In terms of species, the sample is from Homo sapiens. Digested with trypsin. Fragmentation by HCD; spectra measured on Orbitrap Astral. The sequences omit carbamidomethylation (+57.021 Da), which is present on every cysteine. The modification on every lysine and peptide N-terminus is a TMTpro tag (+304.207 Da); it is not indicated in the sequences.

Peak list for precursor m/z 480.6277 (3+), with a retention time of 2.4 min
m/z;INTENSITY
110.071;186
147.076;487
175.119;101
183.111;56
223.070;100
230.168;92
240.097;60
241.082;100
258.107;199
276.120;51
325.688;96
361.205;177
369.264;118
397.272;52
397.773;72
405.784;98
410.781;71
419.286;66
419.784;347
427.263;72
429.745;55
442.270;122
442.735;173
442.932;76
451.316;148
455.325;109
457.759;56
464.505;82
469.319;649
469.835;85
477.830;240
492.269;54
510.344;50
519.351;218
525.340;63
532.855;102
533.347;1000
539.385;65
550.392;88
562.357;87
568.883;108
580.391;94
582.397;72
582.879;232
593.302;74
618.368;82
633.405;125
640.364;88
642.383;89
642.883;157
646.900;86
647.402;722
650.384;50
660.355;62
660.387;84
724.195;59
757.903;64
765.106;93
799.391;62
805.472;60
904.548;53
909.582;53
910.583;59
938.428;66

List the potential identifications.
  KTVQVEQ: 98%

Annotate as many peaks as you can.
{"147.076": "y1", "276.120": "y2", "369.264": "b1++", "419.784": "b2++", "469.319": "b3++", "533.347": "b4++", "582.879": "b5++", "647.402": "b6++", "258.107": "y2-H2O", "410.781": "b2-H2O++"}

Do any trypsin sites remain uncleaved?
Cleavage was missed after K1, for a total of 1.

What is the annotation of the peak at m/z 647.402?
You are looking at b6++ at m/z 647.402, which corresponds to the first 6 residues (KTVQVE), charge 2+.

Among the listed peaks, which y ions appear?
y1 and y2.